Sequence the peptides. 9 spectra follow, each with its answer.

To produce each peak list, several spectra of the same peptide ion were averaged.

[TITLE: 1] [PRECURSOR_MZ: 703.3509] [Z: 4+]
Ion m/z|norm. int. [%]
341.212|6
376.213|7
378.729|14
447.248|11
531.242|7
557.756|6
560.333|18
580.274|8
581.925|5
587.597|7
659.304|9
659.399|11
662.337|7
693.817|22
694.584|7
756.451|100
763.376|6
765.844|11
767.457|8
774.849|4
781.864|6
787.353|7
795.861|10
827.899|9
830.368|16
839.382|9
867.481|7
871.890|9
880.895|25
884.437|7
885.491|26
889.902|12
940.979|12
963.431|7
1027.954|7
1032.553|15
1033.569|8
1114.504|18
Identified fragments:
| m/z | ion |
|---|---|
| 376.213 | y(4) |
| 447.248 | y(5) |
| 560.333 | y(6) |
| 659.399 | y(7) |
| 756.451 | y(8) |
| 378.729 | y(8)++ |
| 885.491 | y(9) |
| 1032.553 | y(10) |
| 662.337 | b(6) |
| 580.274 | b(10)++ |
| 659.304 | b(12)++ |
| 795.861 | b(14)++ |
| 839.382 | b(15)++ |
| 889.902 | b(16)++ |
| 963.431 | b(17)++ |
| 1027.954 | b(18)++ |
| 867.481 | y(9)-H2O |
| 693.817 | b(13)-H2O++ |
| 787.353 | b(14)-NH3++ |
| 830.368 | b(15)-H2O++ |
| 880.895 | b(16)-H2O++ |
| 1033.569 | y(10) isotope |
Candidate sequences:
1) KYDGVVHC[Carbamidomethyl]TVGTSWSTFEPVLAATGK	strong
Mods: carbamidomethylation on C8; Elemental formula: C126H192N32O39S; Bonds covered: 12 of 25

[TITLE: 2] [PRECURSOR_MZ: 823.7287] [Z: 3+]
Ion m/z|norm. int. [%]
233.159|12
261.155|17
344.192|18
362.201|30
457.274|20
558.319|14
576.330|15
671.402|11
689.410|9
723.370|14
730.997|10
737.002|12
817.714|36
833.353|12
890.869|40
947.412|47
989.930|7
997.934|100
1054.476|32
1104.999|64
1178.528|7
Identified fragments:
| m/z | ion |
|---|---|
| 723.370 | y(6) |
| 833.353 | y(14)++ |
| 890.869 | y(15)++ |
| 947.412 | y(16)++ |
| 997.934 | y(17)++ |
| 1054.476 | y(18)++ |
| 1104.999 | y(19)++ |
| 737.002 | y(19)+++ |
| 1178.528 | y(20)++ |
| 261.155 | b(2) |
| 362.201 | b(3) |
| 576.330 | b(5) |
| 689.410 | b(6) |
| 344.192 | b(3)-H2O |
| 457.274 | b(4)-H2O |
| 558.319 | b(5)-H2O |
| 671.402 | b(6)-H2O |
| 989.930 | b(17)-H2O++ |
| 233.159 | a(2) |
| 817.714 | prec-H2O+++ |
Candidate sequences:
1) LFTITLDNEC[Carbamidomethyl]SSHDIYSANLR	strong
Mods: carbamidomethylation on C10; Elemental formula: C106H165N29O37S; Bonds covered: 8 of 20

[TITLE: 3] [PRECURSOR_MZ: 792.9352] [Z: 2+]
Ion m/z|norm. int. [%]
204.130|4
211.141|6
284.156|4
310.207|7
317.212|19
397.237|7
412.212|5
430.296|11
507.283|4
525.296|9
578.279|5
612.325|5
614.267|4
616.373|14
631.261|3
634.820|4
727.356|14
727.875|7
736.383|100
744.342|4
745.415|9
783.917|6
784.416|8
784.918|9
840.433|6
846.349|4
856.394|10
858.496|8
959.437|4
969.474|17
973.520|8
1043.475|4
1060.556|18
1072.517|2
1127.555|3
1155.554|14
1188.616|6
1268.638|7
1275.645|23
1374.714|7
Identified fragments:
| m/z | ion |
|---|---|
| 204.130 | y(2) |
| 317.212 | y(3) |
| 430.296 | y(4) |
| 616.373 | y(5) |
| 745.415 | y(6) |
| 858.496 | y(7) |
| 973.520 | y(8) |
| 1060.556 | y(9) |
| 1188.616 | y(10) |
| 1275.645 | y(11) |
| 1374.714 | y(12) |
| 736.383 | y(13)++ |
| 211.141 | b(2) |
| 310.207 | b(3) |
| 397.237 | b(4) |
| 525.296 | b(5) |
| 612.325 | b(6) |
| 727.356 | b(7) |
| 840.433 | b(8) |
| 969.474 | b(9) |
| 1155.554 | b(10) |
| 1268.638 | b(11) |
| 727.875 | y(13)-NH3++ |
| 507.283 | b(5)-H2O |
| 1127.555 | a(10) |
| 783.917 | prec-H2O++ |
| 784.416 | prec-NH3++ |
| 284.156 | internal PVS |
| 412.212 | internal PVSQ |
| 614.267 | internal PVSQSD |
| 784.918 | prec-NH3++ isotope |
Candidate sequences:
1) IPVSQSDLEWILGK	very strong
Mods: none; Elemental formula: C73H117N17O22; Bonds covered: 12 of 13

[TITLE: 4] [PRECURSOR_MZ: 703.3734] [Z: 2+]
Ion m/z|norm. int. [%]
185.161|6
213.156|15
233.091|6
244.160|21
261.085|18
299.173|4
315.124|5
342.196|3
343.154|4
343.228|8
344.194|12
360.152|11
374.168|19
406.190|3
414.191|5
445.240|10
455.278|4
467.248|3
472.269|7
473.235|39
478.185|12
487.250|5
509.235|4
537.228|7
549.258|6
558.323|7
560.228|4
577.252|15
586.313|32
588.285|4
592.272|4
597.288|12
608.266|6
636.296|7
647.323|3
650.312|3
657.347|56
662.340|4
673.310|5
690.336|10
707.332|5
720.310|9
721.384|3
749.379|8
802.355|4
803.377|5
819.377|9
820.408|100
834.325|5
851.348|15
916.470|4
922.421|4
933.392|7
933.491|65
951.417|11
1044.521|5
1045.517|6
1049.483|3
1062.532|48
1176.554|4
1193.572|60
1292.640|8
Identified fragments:
| m/z | ion |
|---|---|
| 244.160 | y(2) |
| 343.228 | y(3) |
| 472.269 | y(4) |
| 657.347 | y(6) |
| 933.491 | y(8) |
| 467.248 | y(8)++ |
| 1062.532 | y(9) |
| 1193.572 | y(10) |
| 597.288 | y(10)++ |
| 1292.640 | y(11) |
| 213.156 | b(2) |
| 344.194 | b(3) |
| 473.235 | b(4) |
| 586.313 | b(5) |
| 749.379 | b(6) |
| 820.408 | b(7) |
| 803.377 | y(7)-NH3 |
| 1044.521 | y(9)-H2O |
| 1176.554 | y(10)-NH3 |
| 588.285 | y(10)-H2O++ |
| 185.161 | a(2) |
| 445.240 | a(4) |
| 558.323 | a(5) |
| 721.384 | a(6) |
| 233.091 | internal ME-CO |
| 261.085 | internal ME |
| 315.124 | internal ANE |
| 343.154 | internal NEV |
| 360.152 | internal VME |
| 374.168 | internal MEL |
| 406.190 | internal ELY |
| 414.191 | internal ANEV |
| 478.185 | internal YANE |
| 537.228 | internal MELY |
| 1045.517 | y(9)-H2O isotope |
Candidate sequences:
1) IVMELYANEVPK	very strong
Mods: none; Elemental formula: C64H104N14O19S; Bonds covered: 10 of 11

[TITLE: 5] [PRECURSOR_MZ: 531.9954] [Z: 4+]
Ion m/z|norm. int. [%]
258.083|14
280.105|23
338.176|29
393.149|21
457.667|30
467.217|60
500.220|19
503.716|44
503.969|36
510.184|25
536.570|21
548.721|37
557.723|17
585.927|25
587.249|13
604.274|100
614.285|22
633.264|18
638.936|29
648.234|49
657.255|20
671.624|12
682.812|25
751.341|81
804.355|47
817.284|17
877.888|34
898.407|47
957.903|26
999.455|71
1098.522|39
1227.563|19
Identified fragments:
| m/z | ion |
|---|---|
| 338.176 | y(2) |
| 467.217 | y(3) |
| 604.274 | y(4) |
| 751.341 | y(5) |
| 999.455 | y(7) |
| 1098.522 | y(8) |
| 682.812 | y(10)++ |
| 804.355 | y(13)++ |
| 536.570 | y(13)+++ |
| 877.888 | y(14)++ |
| 957.903 | y(15)++ |
| 638.936 | y(15)+++ |
| 503.716 | y(16)++++ |
| 587.249 | y(4)-NH3 |
| 258.083 | internal PC[Carbamidomethyl] |
| 648.234 | internal PC[Carbamidomethyl]FGGE |
| 503.969 | y(16)++++ isotope |
Candidate sequences:
1) IPC[Carbamidomethyl]FGGEHEVTFFHEYR	very strong
Mods: carbamidomethylation on C3; Elemental formula: C98H133N25O27S; Bonds covered: 11 of 16

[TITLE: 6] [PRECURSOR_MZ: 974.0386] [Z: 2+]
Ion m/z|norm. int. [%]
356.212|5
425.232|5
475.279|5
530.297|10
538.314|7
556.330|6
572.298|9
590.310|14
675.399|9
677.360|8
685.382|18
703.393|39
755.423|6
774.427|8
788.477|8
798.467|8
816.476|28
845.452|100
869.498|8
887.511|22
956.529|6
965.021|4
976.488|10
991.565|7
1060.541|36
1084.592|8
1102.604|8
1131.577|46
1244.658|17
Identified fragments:
| m/z | ion |
|---|---|
| 530.297 | y(4) |
| 677.360 | y(5) |
| 845.452 | y(7) |
| 1060.541 | y(9) |
| 1131.577 | y(10) |
| 1244.658 | y(11) |
| 356.212 | b(3) |
| 590.310 | b(5) |
| 703.393 | b(6) |
| 816.476 | b(7) |
| 887.511 | b(8) |
| 1102.604 | b(10) |
| 572.298 | b(5)-H2O |
| 685.382 | b(6)-H2O |
| 798.467 | b(7)-H2O |
| 869.498 | b(8)-H2O |
| 956.529 | b(9)-H2O |
| 1084.592 | b(10)-H2O |
| 675.399 | a(6) |
| 788.477 | a(7) |
| 965.021 | prec-H2O++ |
Candidate sequences:
1) LELFSLIASQPAFNQLR	very strong
Mods: none; Elemental formula: C90H143N23O25; Bonds covered: 8 of 16

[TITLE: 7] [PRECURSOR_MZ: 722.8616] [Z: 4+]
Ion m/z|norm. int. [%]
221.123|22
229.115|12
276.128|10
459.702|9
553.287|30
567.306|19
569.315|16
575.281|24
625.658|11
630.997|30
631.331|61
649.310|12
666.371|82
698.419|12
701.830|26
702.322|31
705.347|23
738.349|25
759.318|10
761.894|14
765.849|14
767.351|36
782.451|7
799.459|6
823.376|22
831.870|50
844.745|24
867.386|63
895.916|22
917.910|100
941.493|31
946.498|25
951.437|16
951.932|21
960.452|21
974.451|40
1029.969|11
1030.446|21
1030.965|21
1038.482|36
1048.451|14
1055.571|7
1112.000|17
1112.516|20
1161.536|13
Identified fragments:
| m/z | ion |
|---|---|
| 459.702 | y(8)++ |
| 701.830 | y(12)++ |
| 767.351 | y(13)++ |
| 831.870 | y(14)++ |
| 867.386 | y(15)++ |
| 917.910 | y(16)++ |
| 974.451 | y(17)++ |
| 1038.482 | y(18)++ |
| 1112.000 | y(19)++ |
| 1161.536 | y(20)++ |
| 844.745 | y(22)+++ |
| 229.115 | b(2) |
| 567.306 | b(6) |
| 666.371 | b(7) |
| 941.493 | b(9) |
| 1029.969 | y(18)-NH3++ |
| 276.128 | internal FQ |
| 698.419 | internal PLVFQL |
| 702.322 | y(12)++ isotope |
| 1112.516 | y(19)++ isotope |
Candidate sequences:
1) IDGAPLVFQLTAEMIELEEHGSSHHK	strong
Mods: none; Elemental formula: C127H198N34O41S; Bonds covered: 12 of 25

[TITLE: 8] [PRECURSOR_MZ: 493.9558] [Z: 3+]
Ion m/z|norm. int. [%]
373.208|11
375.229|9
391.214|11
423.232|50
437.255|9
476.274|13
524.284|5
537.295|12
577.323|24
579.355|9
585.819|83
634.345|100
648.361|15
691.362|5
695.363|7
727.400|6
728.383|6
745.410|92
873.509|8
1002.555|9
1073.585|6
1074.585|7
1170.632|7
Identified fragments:
| m/z | ion |
|---|---|
| 375.229 | y(3) |
| 476.274 | y(4) |
| 577.323 | y(5) |
| 648.361 | y(6) |
| 745.410 | y(7) |
| 373.208 | y(7)++ |
| 873.509 | y(8) |
| 437.255 | y(8)++ |
| 1073.585 | y(10) |
| 537.295 | y(10)++ |
| 1170.632 | y(11) |
| 585.819 | y(11)++ |
| 634.345 | y(12)++ |
| 423.232 | y(12)+++ |
| 727.400 | y(7)-H2O |
| 728.383 | y(7)-NH3 |
| 1074.585 | y(10) isotope |
Candidate sequences:
1) IVPPAEKPATTSLR	very strong
Mods: none; Elemental formula: C66H114N18O20; Bonds covered: 9 of 13

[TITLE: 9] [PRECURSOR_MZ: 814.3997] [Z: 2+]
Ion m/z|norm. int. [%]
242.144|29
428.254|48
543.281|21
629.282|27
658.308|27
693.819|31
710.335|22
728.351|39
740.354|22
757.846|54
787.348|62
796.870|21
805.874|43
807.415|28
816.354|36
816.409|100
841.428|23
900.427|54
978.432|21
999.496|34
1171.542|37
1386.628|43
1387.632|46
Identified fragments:
| m/z | ion |
|---|---|
| 428.254 | y(4) |
| 543.281 | y(5) |
| 658.308 | y(6) |
| 787.348 | y(7) |
| 900.427 | y(8) |
| 999.496 | y(9) |
| 1171.542 | y(11) |
| 1386.628 | y(14) |
| 693.819 | y(14)++ |
| 757.846 | y(15)++ |
| 242.144 | b(2) |
| 629.282 | b(7) |
| 728.351 | b(8) |
| 841.428 | b(9) |
| 710.335 | b(8)-H2O |
| 805.874 | prec-NH3++ |
| 1387.632 | y(14) isotope |
Candidate sequences:
1) IQGSAGDVLEDDPVGR	very strong
Mods: none; Elemental formula: C67H110N20O27; Bonds covered: 9 of 15

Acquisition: Sample source (organism): Zea mays. The fragmentation method was CID.